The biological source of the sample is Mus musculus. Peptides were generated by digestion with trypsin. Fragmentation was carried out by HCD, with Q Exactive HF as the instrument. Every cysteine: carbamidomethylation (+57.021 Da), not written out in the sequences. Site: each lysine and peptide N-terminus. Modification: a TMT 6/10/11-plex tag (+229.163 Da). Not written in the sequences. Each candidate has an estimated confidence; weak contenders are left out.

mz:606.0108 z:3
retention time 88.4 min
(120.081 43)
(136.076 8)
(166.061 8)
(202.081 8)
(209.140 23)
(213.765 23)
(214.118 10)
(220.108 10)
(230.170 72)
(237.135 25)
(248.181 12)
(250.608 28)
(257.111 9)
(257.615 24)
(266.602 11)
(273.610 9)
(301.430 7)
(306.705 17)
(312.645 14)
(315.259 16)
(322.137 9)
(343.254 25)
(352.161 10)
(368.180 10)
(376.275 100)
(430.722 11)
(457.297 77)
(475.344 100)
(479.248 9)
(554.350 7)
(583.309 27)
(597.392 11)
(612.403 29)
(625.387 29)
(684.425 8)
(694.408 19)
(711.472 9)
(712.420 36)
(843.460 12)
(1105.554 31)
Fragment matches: [(120.081, "imm(F)"), (209.140, "VH-CO internal"), (230.170, "cleaved tag"), (237.135, "VH internal"), (306.705, "y_3^2"), (315.259, "a_1"), (343.254, "b_1"), (352.161, "DVH internal"), (376.275, "y_1"), (457.297, "b_2"), (475.344, "y_2"), (554.350, "b_3"), (597.392, "a_4"), (612.403, "y_3"), (625.387, "b_4"), (684.425, "a_5"), (694.408, "b_5-H2O"), (711.472, "y_4"), (712.420, "b_5"), (843.460, "b_6"), (1105.554, "b_8")]
Putative peptide: INPASMFDVHVK
Estimated confidence: 0.99
Mods: only the fixed ones
Molecular formula: C77[13C]8H136N18[15N]2O21S
Error: -0.7 ppm
Matched intensity: 74%
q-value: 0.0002
Species: Mus musculus
Precursor neutral mass: 1815.011 Da
Residues the ladder does not order: F7-D8